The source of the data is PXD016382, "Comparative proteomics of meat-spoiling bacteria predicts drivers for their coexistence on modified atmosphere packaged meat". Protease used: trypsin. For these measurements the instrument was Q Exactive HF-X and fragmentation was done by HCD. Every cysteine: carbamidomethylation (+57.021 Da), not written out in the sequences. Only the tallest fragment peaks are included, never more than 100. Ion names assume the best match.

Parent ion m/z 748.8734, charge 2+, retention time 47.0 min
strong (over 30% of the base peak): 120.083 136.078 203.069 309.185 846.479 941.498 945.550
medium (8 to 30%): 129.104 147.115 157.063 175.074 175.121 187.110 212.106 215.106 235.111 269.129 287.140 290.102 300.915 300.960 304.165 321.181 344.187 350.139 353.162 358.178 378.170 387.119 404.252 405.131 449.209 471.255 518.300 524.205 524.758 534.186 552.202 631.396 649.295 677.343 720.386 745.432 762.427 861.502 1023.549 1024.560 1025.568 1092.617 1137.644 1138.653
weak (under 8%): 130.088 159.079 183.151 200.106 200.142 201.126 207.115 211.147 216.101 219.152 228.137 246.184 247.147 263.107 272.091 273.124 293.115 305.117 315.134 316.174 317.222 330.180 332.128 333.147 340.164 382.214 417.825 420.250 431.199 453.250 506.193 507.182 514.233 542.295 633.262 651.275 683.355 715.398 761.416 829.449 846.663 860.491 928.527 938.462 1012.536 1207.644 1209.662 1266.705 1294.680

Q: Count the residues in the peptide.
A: 14 residues.

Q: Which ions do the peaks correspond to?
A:
147.115  y1 +K
246.184  y2 +V
317.222  y3 +A
404.252  y4 +S
518.300  y5 +N
745.432  y7 +NL
846.479  y8 +T
945.550  y9 +V
1092.617  y10 +F
1207.644  y11 +D
1294.680  y12 +S
203.069  b2 +SD
290.102  b3 +S
405.131  b4 +D
552.202  b5 +F
651.275  b6 +V
129.104  y1-H2O
130.088  y1-NH3
829.449  y8-NH3
928.527  y9-NH3
272.091  b3-H2O
387.119  b4-H2O
534.186  b5-H2O
633.262  b6-H2O
175.074  a2
524.205  a5
273.124  internal-NSA
332.128  internal-SDF-H2O
350.139  internal-SDF
449.209  internal-SDFV
120.083  Imm-F

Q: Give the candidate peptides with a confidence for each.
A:
- SDSDFVTNLNSAVK (99%)

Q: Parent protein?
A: BMP family ABC transporter substrate-binding protein (CKN69_12515, A0A2R8A1H4, Carnobacterium divergens), residues 86 to 99 (other genes whose proteins hold it: 2).

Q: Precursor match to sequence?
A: Computed m/z 748.8650, giving +11.2 ppm error.

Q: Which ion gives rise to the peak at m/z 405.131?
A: The ion b4 gives the peak at m/z 405.131; it corresponds to the first 4 residues (SDSD), charge 1+.